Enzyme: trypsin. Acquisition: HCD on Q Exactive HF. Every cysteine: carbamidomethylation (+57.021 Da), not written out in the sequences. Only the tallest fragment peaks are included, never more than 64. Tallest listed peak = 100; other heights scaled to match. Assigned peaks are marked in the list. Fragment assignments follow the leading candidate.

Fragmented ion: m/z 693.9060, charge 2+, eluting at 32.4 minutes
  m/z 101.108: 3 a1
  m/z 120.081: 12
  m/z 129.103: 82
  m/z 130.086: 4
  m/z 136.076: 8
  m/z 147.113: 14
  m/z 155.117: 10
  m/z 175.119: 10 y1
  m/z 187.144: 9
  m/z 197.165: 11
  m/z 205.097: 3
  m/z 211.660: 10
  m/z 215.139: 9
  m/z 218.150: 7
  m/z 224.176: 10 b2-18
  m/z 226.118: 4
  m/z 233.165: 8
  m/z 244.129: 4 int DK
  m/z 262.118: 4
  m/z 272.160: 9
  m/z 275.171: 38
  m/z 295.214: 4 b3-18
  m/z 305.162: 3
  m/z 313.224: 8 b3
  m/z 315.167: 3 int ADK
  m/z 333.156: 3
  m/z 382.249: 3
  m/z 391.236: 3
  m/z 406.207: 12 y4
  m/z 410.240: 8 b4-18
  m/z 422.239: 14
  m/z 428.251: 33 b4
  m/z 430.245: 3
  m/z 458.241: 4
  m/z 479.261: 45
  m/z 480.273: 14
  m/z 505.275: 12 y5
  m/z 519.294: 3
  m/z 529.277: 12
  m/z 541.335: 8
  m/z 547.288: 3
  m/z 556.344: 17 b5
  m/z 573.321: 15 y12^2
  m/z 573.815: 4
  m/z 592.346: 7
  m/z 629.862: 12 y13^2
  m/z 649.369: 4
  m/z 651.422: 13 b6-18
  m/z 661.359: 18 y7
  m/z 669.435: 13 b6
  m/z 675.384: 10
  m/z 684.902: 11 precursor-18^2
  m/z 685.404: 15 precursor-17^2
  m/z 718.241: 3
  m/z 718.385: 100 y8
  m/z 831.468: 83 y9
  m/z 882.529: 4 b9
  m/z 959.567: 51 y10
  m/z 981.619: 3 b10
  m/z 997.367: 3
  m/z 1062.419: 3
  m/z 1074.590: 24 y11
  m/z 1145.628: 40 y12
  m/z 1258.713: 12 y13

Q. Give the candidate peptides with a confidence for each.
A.
#1 KLADKLGGVVGSSR, probability 0.99

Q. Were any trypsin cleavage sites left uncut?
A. 2 in total, after K1 and K5.